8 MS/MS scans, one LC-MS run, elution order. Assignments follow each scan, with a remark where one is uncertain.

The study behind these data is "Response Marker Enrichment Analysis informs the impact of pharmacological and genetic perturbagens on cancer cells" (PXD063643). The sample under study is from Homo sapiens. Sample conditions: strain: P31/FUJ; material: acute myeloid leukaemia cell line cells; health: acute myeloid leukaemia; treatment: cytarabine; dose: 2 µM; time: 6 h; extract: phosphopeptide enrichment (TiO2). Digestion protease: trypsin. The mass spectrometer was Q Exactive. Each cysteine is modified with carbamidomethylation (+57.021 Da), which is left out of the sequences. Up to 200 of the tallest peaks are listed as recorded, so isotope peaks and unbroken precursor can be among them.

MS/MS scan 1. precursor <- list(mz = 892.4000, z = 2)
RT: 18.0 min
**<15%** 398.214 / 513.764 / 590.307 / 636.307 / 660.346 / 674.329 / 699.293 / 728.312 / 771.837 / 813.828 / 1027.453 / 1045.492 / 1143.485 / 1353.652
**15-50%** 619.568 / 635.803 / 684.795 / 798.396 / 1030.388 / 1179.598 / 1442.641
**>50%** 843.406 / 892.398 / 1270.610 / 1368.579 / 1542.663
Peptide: IQSSPGALSEDKCS[+79.9663]PK
Probability correct: 0.90
Molecular formula: C70H119N20O30PS
Explained intensity: 79%
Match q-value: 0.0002
Source protein: Kinesin-like protein KIF24 (KIF24, Q5T7B8)
Fragment ions:
* 635.803 = y12-98(2+)
* 636.307 = y12-98(2+) isotope
* 684.795 = y12(2+)
* 699.293 = y5
* 728.312 = y13(2+)
* 771.837 = y14(2+)
* 843.406 = p-98(2+)
* 892.398 = p(2+)
* 1030.388 = y8
* 1045.492 = y9-98
* 1143.485 = y9
* 1270.610 = y12-98
* 1368.579 = y12
* 1442.641 = b14-98
* 1542.663 = y14

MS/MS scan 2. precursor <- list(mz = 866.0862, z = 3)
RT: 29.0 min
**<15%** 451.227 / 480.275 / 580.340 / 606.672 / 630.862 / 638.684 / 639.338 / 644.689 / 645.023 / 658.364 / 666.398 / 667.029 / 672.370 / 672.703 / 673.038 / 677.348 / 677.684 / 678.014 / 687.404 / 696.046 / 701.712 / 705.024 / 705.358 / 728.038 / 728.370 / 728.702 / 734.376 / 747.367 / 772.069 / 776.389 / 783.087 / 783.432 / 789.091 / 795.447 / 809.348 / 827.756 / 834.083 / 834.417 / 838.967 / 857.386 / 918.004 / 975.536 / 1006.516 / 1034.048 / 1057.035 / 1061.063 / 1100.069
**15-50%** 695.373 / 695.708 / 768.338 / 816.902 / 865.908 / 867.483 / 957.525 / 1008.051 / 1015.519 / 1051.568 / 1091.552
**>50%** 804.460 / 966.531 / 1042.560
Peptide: GQLST[+79.9663]PTGS[+79.9663]PHLTTVHRPLPPSR
Probability correct: 0.80
Lower-ranked matches: GQLS[+79.9663]TPTGS[+79.9663]PHLTTVHRPLPPSR (0.05)
Source protein: Phosphatase and actin regulator 3 (PHACTR3, Q96KR7)
Fragment ions (top candidate):
* 480.275 = y8(2+)
* 580.340 = y10(2+)
* 630.862 = y11(2+)
* 666.398 = y6
* 687.404 = y12(2+)
* 804.460 = y14(2+)
* 838.967 = y15-98(2+)
* 918.004 = y17-98(2+)
* 966.531 = y18-98(2+)
* 1006.516 = y18-18(2+)
* 1015.519 = y18(2+)
* 1057.035 = y19-98(2+)

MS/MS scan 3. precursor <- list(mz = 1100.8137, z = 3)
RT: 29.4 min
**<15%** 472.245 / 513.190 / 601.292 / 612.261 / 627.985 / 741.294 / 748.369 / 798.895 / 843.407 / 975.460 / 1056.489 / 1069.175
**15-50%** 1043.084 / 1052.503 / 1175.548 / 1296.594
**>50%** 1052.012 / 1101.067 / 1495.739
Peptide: AEGAS[+79.9663]DVENNEGVTNHTPVNENVELEHSTK
Probability correct: 0.75
Lower-ranked matches: AEGASDVENNEGVT[+79.9663]NHTPVNENVELEHSTK (0.10)
Source protein: Nuclear protein MDM1 (MDM1, Q8TC05)
Fragment ions (top candidate):
* 472.245 = y4
* 513.190 = b6-98
* 601.292 = y5
* 612.261 = b7-98
* 741.294 = b8-98
* 748.369 = y13(2+)
* 798.895 = y14(2+)
* 843.407 = y7
* 1495.739 = y13

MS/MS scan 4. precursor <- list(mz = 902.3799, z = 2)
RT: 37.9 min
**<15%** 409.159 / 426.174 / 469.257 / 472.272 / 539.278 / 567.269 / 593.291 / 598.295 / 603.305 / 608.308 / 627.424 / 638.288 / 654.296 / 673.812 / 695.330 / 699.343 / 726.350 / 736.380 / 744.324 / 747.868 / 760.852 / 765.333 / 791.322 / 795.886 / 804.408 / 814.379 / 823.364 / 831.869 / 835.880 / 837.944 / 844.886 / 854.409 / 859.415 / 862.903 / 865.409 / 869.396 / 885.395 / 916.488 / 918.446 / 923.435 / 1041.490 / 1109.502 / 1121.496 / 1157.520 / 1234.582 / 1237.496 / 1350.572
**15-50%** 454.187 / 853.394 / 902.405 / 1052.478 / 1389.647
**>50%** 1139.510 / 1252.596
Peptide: ANMHISES[+79.9663]QQEFFR
Probability correct: 0.99
Molecular formula: C74H111N22O27PS
Explained intensity: 68%
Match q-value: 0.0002
Source protein: Uncharacterized protein C1orf21 (C1orf21, Q9H246)
Fragment ions:
* 454.187 = b4
* 469.257 = y3
* 539.278 = a5
* 567.269 = b5
* 598.295 = y4
* 654.296 = b6
* 695.330 = y11-98(2+)
* 726.350 = y5
* 744.324 = y11(2+)
* 760.852 = y12-98(2+)
* 765.333 = b7-18
* 853.394 = p-98(2+)
* 854.409 = y6
* 923.435 = y7-98
* 1052.478 = y8-98
* 1139.510 = y9-98
* 1237.496 = y9
* 1252.596 = y10-98
* 1350.572 = y10
* 1389.647 = y11-98

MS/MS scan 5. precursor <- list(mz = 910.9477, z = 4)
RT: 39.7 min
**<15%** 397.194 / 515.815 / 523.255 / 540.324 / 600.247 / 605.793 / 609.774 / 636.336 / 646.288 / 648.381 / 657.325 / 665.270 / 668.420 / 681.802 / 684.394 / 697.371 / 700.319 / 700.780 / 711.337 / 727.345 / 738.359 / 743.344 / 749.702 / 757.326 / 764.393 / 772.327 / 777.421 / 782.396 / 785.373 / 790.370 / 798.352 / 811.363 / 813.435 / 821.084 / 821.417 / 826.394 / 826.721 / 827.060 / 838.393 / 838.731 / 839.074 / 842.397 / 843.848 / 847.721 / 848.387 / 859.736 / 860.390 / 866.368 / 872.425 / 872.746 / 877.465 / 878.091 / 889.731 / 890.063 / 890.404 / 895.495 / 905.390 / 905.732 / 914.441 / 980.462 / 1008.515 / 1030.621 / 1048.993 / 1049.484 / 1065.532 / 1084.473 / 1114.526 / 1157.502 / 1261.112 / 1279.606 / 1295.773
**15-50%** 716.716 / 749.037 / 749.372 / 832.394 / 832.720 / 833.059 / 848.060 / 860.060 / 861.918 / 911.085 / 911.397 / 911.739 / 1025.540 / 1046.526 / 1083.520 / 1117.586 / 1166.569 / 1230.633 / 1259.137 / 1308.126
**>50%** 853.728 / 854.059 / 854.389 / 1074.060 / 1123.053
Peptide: QLPALDGSLMGPESPPAQEEEAPVS[+79.9663]PHKKPAPQK
Probability correct: 0.90
Molecular formula: C156H251N42O54PS
Explained intensity: 42%
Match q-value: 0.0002
Source protein: Protein KRI1 homolog (KRI1, Q8N9T8)
Fragment ions:
* 515.815 = y9(2+)
* 540.324 = y5
* 648.381 = y12-98(2+)
* 668.420 = y6
* 697.371 = y12(2+)
* 749.037 = y20(3+)
* 749.372 = y20(3+) isotope
* 749.702 = y20(3+) 2nd isotope
* 764.393 = b8-18
* 782.396 = b8
* 826.394 = y31(4+)
* 861.918 = y15(2+)
* 872.425 = y24(3+)
* 877.465 = b9-18
* 895.495 = b9
* 1008.515 = b10-18
* 1025.540 = y19-98(2+)
* 1030.621 = y9
* 1065.532 = b11-18
* 1074.060 = y20-98(2+)
* 1114.526 = y20-17(2+)
* 1117.586 = y21-98(2+)
* 1123.053 = y20(2+)
* 1166.569 = y21(2+)
* 1230.633 = y23-98(2+)
* 1259.137 = y24-98(2+)
* 1279.606 = y23(2+)
* 1295.773 = y12-98
* 1308.126 = y24(2+)

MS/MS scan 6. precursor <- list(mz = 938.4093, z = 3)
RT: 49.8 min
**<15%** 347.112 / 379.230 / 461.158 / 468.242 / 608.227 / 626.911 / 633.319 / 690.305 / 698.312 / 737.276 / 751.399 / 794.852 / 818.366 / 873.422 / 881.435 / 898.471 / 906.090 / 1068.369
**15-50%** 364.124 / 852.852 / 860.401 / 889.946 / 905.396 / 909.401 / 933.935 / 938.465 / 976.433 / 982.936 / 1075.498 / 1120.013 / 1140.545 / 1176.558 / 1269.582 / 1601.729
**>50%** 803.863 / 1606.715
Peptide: S[+79.9663]PVIGSEVFLPNS[+79.9663]NHVASGAGEAEER
Probability correct: 0.90
Molecular formula: C113H179N33O47P2
Explained intensity: 71%
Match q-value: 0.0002
Source protein: Protein PML (PML, P29590)
Fragment ions:
* 364.124 = b3
* 379.230 = b4-98
* 690.305 = y6
* 698.312 = y14-98(2+)
* 751.399 = b8-98
* 803.863 = y16-98(2+)
* 818.366 = y8
* 852.852 = y16(2+)
* 860.401 = y17-98(2+)
* 898.471 = b9-98
* 905.396 = y9
* 909.401 = y17(2+)
* 933.935 = y18-98(2+)
* 976.433 = y10
* 982.936 = y18(2+)
* 1075.498 = y11
* 1120.013 = y22-98(2+)
* 1176.558 = y23-98(2+)
* 1606.715 = y16-98

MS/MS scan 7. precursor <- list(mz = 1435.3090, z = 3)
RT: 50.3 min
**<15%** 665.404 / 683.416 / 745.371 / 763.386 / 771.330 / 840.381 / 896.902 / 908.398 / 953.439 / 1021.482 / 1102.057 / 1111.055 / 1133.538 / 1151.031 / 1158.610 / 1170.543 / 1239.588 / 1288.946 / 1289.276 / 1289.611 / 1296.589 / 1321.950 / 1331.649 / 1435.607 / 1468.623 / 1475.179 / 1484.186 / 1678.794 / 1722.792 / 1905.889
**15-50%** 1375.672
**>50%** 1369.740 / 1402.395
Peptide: DREGPTDHLESACPLNLPLQNNHTAADMYLS[+79.9663]PVRS[+79.9663]PK
Probability correct: 0.45
Lower-ranked matches: DREGPTDHLESACPLNLPLQNNHTAADMY[+79.9663]LSPVRS[+79.9663]PK (0.10)
Fragment ions (top candidate):
* 665.404 = y6-98
* 745.371 = y6-18
* 763.386 = y6
* 771.330 = b7
* 896.902 = b16(2+)
* 908.398 = b8
* 953.439 = b17(2+)
* 1021.482 = b9
* 1151.031 = y20-98(2+)
* 1170.543 = b21-18(2+)
* 1239.588 = y10-98
* 1296.589 = b23-17(2+)
* 1468.623 = b13
* 1475.179 = b27-18(2+)
* 1484.186 = b27(2+)
* 1678.794 = b30-18(2+)
* 1905.889 = b17

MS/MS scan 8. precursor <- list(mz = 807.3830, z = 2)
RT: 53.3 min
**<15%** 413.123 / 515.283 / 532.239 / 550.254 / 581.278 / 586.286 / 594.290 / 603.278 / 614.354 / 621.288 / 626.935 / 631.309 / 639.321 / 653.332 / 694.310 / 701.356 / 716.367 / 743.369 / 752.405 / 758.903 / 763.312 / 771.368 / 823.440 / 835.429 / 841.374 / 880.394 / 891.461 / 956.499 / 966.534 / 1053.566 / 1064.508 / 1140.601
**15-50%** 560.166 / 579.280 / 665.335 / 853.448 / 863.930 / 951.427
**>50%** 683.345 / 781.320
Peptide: IDFSSIAVPGTSS[+79.9663]PR
Probability correct: 0.70
Lower-ranked matches: IDFSSIAVPGTS[+79.9663]SPR (0.20); IDFSSIAVPGT[+79.9663]SSPR (0.10)
Source protein: Protein DDI1 homolog 2 (DDI2, Q5TDH0)
Fragment ions (top candidate):
* 532.239 = b5-18
* 550.254 = b5
* 586.286 = y6-98
* 683.345 = y7-98
* 716.367 = b7-18
* 763.312 = y7-18
* 781.320 = y7
* 853.448 = y9-98
* 880.394 = y8
* 951.427 = y9
* 966.534 = y10-98
* 1053.566 = y11-98
* 1064.508 = y10
* 1140.601 = y12-98